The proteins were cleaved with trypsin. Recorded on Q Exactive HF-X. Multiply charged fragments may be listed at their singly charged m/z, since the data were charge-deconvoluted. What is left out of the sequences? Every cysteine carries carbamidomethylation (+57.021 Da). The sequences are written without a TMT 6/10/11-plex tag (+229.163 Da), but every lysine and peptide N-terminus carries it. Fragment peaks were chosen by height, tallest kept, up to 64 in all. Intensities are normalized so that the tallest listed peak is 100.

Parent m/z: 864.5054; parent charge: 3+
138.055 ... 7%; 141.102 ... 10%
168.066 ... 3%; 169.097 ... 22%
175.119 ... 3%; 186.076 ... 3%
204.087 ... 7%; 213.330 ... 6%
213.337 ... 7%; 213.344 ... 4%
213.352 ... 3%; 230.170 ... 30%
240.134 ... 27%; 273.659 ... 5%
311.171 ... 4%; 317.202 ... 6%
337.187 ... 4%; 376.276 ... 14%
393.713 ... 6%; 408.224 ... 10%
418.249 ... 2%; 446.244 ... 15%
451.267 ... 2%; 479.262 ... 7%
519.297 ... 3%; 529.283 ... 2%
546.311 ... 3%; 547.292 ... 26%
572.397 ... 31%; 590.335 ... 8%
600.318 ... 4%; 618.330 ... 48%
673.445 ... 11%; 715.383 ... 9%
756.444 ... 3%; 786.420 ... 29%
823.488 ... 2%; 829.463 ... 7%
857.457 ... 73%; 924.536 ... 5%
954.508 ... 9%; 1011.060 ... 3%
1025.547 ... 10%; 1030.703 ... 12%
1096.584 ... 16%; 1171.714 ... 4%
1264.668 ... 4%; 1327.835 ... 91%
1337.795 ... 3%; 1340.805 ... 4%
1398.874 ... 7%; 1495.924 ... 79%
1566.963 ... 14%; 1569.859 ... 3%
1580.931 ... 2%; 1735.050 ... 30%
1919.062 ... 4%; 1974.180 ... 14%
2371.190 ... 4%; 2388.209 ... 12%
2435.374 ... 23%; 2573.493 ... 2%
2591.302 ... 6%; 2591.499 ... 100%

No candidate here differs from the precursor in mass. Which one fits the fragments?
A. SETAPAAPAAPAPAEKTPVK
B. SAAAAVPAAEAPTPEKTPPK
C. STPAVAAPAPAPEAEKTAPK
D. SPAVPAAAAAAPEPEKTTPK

A = SETAPAAPAAPAPAEKTPVK. For the b and y ions, the match counts are 22 for A, 2 for B, 5 for C and 3 for D.

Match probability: 0.99
Peaks accounted for: 2591.499 is p, 1327.835 is y8, 1495.924 is y10, 857.457 is b7, 618.330 is b4, 572.397 is y3, 230.170 is tag ion, 1735.050 is y13, 786.420 is b6, 240.134 is internal APA, 547.292 is b3, 169.097 is internal AP, 1096.584 is b10, 446.244 is b2, 1974.180 is y16, 376.276 is y1, 1566.963 is y11, 1030.703 is y5, 673.445 is y4, 1025.547 is b9, 141.102 is internal AP-28, 408.224 is internal PAAPA, 715.383 is b5, 954.508 is b8, 590.335 is a4, 479.262 is internal PAAPAA, 829.463 is a7, 1398.874 is y9, 317.202 is b1, 1919.062 is b16, 311.171 is internal APAA, 337.187 is internal PAAP, 1264.668 is b12, 600.318 is b4-18, 519.297 is a3, 756.444 is internal PAEKT, 529.283 is b3-18, 418.249 is a2, 823.488 is internal PAPAEK